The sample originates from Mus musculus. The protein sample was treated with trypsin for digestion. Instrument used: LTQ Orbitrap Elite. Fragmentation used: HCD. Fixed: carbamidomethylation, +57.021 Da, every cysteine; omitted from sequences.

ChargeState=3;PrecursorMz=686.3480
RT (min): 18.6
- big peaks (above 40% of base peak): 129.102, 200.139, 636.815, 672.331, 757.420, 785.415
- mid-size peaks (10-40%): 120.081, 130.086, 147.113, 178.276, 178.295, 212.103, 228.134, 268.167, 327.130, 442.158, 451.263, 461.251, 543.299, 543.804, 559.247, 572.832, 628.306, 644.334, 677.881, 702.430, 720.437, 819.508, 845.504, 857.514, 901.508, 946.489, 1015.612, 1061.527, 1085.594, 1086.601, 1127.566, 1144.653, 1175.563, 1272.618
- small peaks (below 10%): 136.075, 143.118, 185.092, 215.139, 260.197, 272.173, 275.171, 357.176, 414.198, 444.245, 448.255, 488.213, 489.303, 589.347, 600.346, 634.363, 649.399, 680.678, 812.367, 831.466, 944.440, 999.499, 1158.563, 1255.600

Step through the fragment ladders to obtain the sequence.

Neutral mass 2056.022 Da (precursor m/z 686.3480, 3+).

y fragments, read from the C-terminus, starting with one water and one proton (19.018):
y1 147.113: +128.095 = K
y 275.171: +128.058 = a gap that could be Q, or A + G
y 461.251: +186.080 = W
y 589.347: +128.096 = K
y 702.430: +113.083 = L/I
y 831.466: +129.036 = E
y 1061.527: +230.061 = a gap consistent with D + D
y 1175.563: +114.036 = N
y 1272.618: +97.055 = P
The last y ion falls 784.41 short of MH+, which corresponds to a stretch of undetermined residues

We read the b series from the N-terminus, starting from a proton (1.007):
b 488.213: +487.206 = a stretch of undetermined residues
b 559.247: +71.034 = A
b 672.331: +113.084 = L/I
b 785.415: +113.084 = L/I

From these steps alone: <487.206>ALLPN<230.061>ELKW<128.058>K. L = Leu or Ile.

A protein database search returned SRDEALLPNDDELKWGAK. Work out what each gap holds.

487.206: SRDE, 487.203 by calculation
230.061: DD, 230.054 by calculation
128.058: GA, 128.059 by calculation
The whole peptide comes to 2056.023 Da, against 2056.022 measured.

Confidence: 99%
Annotation: y1-H2O (129.102) | y1-NH3 (130.086) | y1 (147.113) | y2-H2O (200.139) | int(PN) (212.103) | y3 (275.171) | int(PND) (327.130) | int(PNDD) (442.158) | y4 (461.251) | b4 (488.213) | b5 (559.247) | y5 (589.347) | y11-NH3++ (628.306) | y11++ (636.815) | a6 (644.334) | b6 (672.331) | precursor-NH3+++ (680.678) | y6 (702.430) | a7 (757.420) | b7 (785.415) | y7 (831.466) | y9 (1061.527) | y10 (1175.563) | y11-NH3 (1255.600) | y11 (1272.618)